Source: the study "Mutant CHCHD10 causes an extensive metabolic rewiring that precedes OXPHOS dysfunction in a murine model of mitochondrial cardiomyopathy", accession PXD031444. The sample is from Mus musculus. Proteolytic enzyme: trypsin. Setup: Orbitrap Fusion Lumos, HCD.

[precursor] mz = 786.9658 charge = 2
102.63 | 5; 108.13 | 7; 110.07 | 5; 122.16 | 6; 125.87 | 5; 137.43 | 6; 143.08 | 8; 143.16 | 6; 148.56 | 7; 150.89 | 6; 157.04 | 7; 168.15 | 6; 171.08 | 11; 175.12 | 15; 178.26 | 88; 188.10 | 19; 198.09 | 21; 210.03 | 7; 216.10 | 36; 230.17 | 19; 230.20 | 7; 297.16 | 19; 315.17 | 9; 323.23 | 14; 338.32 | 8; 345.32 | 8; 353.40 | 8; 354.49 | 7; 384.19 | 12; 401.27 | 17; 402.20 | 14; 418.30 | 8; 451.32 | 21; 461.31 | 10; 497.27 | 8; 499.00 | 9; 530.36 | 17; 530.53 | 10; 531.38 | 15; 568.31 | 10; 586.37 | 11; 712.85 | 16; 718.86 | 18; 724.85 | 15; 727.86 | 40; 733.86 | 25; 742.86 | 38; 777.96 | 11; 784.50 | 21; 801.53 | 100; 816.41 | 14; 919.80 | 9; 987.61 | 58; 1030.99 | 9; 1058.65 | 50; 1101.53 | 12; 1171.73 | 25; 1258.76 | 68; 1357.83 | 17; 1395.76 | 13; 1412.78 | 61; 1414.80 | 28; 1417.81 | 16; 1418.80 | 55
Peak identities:
y1 +R 175.12
y4 +PK[+304.2071]P 801.53
y5 +W 987.61
y6 +A 1058.65
y7 +L 1171.73
y7++ 586.37
y8 +S 1258.76
y9 +V 1357.83
b2 +NT 216.10
b3 +V 315.17
b4 +S 402.20
y4-NH3 784.50
b2-H2O 198.09
b3-H2O 297.16
b4-H2O 384.19
b5-H2O 497.27
b6-H2O 568.31
a2 188.10
precursor-H2O++ 777.96
internal PK[+304.2071] 530.36
Interpretation: NTVSLAWPK[+304.2071]PR
Confidence: 99%
PTMs: a TMTpro tag on K9; Formula: C66[13C]7H118N18[15N]2O18; Calculated mass: 1571.9109 Da